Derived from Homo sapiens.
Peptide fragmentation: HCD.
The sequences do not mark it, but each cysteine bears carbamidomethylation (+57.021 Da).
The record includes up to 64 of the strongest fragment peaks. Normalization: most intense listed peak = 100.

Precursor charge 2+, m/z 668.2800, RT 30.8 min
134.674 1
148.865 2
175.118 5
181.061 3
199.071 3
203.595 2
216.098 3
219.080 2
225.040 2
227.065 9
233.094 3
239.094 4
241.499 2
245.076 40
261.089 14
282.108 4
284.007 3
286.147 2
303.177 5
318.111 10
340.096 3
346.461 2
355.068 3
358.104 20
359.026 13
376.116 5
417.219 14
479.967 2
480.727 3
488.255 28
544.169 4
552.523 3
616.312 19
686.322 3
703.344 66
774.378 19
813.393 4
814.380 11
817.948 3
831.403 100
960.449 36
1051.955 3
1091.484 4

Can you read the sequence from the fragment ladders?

Precursor: m/z 668.2800; charge: 2+; neutral mass: 1334.545 Da.

From the C-terminus, the y series, with water plus one proton (19.018) as its origin:
y1 175.118: +156.100 = R
y2 303.177: +128.059 = Q
y3 417.219: +114.042 = N
y4 488.255: +71.036 = A
y5 616.312: +128.057 = Q
y6 703.344: +87.032 = S
y7 774.378: +71.034 = A
y8 831.403: +57.025 = G
y9 960.449: +129.046 = E
y10 1091.484: +131.035 = M
Mass difference, last y ion to MH+: 244.07 = tentatively D + E, or M(+15.99) + P, order unknown

We read the b series from the N-terminus, starting from a proton (1.007):
b2 245.076: +244.069 = tentatively D + E, or M(+15.99) + P, order unknown
b3 376.116: +131.040 = M

Sequence with mass gaps: <gap 244.069>MEGASQANQR.

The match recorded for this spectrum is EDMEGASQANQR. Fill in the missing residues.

The gap of 244.069 is ED, calculated 244.070.
Peptide mass: 1334.552 Da (calculated).

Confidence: firm
Explained peaks:
- 175.118: y1
- 303.177: y2
- 417.219: y3
- 488.255: y4
- 616.312: y5
- 703.344: y6
- 774.378: y7
- 831.403: y8
- 960.449: y9
- 480.727: y9++
- 1091.484: y10
- 245.076: b2
- 376.116: b3
- 286.147: y2-NH3
- 686.322: y6-NH3
- 813.393: y8-H2O
- 814.380: y8-NH3
- 227.065: b2-H2O
- 358.104: b3-H2O
- 544.169: b5-H2O
- 216.098: internal SQ
- 233.094: internal ME-CO
- 261.089: internal ME
- 318.111: internal MEG